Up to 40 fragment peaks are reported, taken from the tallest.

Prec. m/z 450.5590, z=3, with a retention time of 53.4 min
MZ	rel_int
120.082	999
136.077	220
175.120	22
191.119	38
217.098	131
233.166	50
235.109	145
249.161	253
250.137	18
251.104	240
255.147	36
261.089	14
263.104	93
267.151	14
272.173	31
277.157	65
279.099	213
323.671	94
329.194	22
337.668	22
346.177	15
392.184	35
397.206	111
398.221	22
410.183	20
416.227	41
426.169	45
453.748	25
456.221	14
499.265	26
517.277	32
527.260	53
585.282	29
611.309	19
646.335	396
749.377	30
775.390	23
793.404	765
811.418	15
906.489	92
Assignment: FDYIFFTGSPR
Confidence in the match: confident, 99%
Elemental formula: C66H88N14O17
Share of listed intensity explained: 89%
Cleavages seen: 7 of 10
Neutral mass: 1348.655 Da
Order not shown by the fragments: F1-D2, G8-S9
Labelled peaks: imm(F) = 120.082, imm(Y) = 136.077, y1 = 175.120, a2 = 235.109, internal-YI-28 = 249.161, y5-18^2 = 250.137, internal-DY-28 = 251.104, y2-17 = 255.147, b2 = 263.104, y2 = 272.173, internal-YI = 277.157, internal-DY = 279.099, y6-18^2 = 323.671, internal-DYI = 392.184, y7-18^2 = 397.206, y4-18 = 398.221, y4 = 416.227, b3 = 426.169, y8-18^2 = 453.748, y5-18 = 499.265, y5 = 517.277, y6-18 = 646.335, y7-18 = 793.404, y7 = 811.418, y8-18 = 906.489

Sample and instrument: Source species: Homo sapiens. Proteins were cut into peptides with trypsin. Peptides were fragmented with HCD.